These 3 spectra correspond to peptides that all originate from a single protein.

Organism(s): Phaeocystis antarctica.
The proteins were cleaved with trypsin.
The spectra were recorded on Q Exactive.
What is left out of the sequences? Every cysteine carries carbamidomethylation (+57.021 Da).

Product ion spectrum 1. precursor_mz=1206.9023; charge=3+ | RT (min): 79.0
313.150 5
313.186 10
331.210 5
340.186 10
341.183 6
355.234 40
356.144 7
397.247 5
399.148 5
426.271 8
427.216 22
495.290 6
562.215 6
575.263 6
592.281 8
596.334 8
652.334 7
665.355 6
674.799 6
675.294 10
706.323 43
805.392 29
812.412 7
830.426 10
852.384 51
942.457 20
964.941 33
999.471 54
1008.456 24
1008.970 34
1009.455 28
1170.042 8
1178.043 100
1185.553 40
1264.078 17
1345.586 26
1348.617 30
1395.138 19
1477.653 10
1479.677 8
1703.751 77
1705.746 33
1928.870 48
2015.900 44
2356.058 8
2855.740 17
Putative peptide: ILQASTSEVYGDPEISPQPEEYWGHVNCTGVR [0.99]
Interpreted peaks:
* 331.210 = y3
* 592.281 = y5
* 706.323 = y6
* 805.392 = y7
* 942.457 = y8
* 999.471 = y9
* 1185.553 = y10
* 1348.617 = y11
* 1477.653 = y12
* 1703.751 = y14
* 852.384 = y14²⁺
* 1928.870 = y16
* 964.941 = y16²⁺
* 2015.900 = y17
* 1008.456 = y17²⁺
* 1178.043 = y20²⁺
* 1264.078 = y22²⁺
* 1345.586 = y23²⁺
* 1395.138 = y24²⁺
* 355.234 = b3
* 426.271 = b4
* 830.426 = b8
* 575.263 = y5-NH3
* 495.290 = b5-H2O
* 596.334 = b6-H2O
* 812.412 = b8-H2O
* 313.150 = SPQ internal
* 313.186 = LQA internal
* 340.186 = PEI internal
* 356.144 = PEE internal
* 399.148 = GDPE internal
* 427.216 = PEIS internal

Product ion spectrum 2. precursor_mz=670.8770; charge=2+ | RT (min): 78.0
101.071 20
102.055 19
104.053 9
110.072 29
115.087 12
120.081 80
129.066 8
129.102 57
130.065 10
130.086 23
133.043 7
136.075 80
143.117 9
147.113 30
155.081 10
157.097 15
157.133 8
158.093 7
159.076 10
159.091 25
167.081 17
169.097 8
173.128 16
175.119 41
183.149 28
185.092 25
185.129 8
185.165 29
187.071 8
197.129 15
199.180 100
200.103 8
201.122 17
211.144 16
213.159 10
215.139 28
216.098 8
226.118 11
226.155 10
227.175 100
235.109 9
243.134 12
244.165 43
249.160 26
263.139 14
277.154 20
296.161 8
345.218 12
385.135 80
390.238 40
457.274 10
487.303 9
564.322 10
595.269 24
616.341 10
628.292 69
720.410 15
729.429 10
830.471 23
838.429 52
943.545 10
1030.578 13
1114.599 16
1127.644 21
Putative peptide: IIYLPLPGDDPK [0.99]
Interpreted peaks:
* 147.113 = y1
* 244.165 = y2
* 628.292 = y6
* 838.429 = y8
* 227.175 = b2
* 390.238 = b3
* 129.102 = y1-H2O
* 130.086 = y1-NH3
* 226.155 = y2-H2O
* 199.180 = a2
* 385.135 = PGDD internal
* 595.269 = PLPGDD internal
* 136.075 = imm. Y

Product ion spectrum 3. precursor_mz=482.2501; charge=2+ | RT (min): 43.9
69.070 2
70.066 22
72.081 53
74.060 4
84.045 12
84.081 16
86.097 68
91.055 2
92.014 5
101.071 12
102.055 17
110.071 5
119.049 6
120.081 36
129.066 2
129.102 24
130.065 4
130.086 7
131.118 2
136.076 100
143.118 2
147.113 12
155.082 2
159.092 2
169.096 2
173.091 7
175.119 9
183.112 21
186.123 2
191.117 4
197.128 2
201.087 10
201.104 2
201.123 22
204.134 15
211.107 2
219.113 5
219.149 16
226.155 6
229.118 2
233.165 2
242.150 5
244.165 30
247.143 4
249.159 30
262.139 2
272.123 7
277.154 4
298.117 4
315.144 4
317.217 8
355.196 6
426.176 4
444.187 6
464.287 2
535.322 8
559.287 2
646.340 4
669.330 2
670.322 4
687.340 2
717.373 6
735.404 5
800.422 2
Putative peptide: YLQWEPK [0.99]
Interpreted peaks:
* 147.113 = y1
* 244.165 = y2
* 559.287 = y4
* 687.340 = y5
* 800.422 = y6
* 277.154 = b2
* 129.102 = y1-H2O
* 130.086 = y1-NH3
* 226.155 = y2-H2O
* 355.196 = y3-H2O
* 669.330 = y5-H2O
* 670.322 = y5-NH3
* 249.159 = a2
* 242.150 = LQ internal
* 315.144 = QW internal
* 426.176 = QWE-H2O internal
* 444.187 = QWE internal
* 70.066 = imm. P
* 84.045 = imm. E-H2O
* 84.081 = imm. K-NH3
* 86.097 = imm. L/I
* 101.071 = imm. Q
* 102.055 = imm. E
* 136.076 = imm. Y
* 159.092 = imm. W
Likely co-fragmented peptide: EVAEAFLGK [z=2] - y2 204.134, b2 229.118, y3 317.217, y4 464.287, y5 535.322, y7 735.404

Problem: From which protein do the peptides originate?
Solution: NAD-dependent epimerase/dehydratase domain-containing protein (PANT1444_LOCUS9660, A0A7S0EJQ0).

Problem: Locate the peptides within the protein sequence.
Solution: ILQASTSEVYGDPEISPQPEEYWGHVNCTGVR (131-162), IIYLPLPGDDPK (283-294), YLQWEPK (306-312).

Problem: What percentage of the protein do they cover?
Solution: 51 of 359 residues (14%).